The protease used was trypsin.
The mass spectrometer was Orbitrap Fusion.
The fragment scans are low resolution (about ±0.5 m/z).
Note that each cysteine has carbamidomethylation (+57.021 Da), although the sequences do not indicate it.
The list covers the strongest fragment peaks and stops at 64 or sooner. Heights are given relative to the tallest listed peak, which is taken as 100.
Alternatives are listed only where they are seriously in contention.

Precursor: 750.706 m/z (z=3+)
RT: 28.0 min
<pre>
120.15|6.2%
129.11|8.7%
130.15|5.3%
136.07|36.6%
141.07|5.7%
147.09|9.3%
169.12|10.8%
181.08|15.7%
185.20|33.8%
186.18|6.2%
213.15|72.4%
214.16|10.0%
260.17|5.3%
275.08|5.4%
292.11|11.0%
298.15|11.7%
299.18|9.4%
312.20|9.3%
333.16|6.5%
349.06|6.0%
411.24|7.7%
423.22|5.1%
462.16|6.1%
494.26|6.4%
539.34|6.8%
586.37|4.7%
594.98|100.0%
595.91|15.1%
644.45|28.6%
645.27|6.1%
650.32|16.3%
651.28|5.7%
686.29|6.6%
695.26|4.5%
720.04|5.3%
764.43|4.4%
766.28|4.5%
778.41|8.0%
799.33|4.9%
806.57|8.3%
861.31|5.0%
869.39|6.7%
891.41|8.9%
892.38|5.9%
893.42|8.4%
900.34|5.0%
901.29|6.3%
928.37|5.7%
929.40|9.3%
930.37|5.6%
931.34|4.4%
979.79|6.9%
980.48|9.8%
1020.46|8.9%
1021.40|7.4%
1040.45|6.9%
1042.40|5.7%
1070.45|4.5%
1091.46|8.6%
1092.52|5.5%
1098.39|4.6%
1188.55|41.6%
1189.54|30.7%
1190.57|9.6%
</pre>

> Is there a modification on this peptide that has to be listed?
No reportable modification.

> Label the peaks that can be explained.
147.09 = y1 +K, 462.16 = y4 +SLD, 686.29 = y6 +SH, 799.33 = y7 +L, 928.37 = y8 +E, 1098.39 = y10 +GL, 650.32 = y12++ +NS, 764.43 = y14++ +DI, 980.48 = y18++, 292.11 = b2 +YQ, 349.06 = b3 +G, 129.11 = y1-H2O, 275.08 = b2-NH3, 929.40 = b17-H2O++, 120.15 = imm F, 136.07 = imm Y

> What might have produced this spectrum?
* YQGFQVDINSGLELSHSLDK - very high, 99%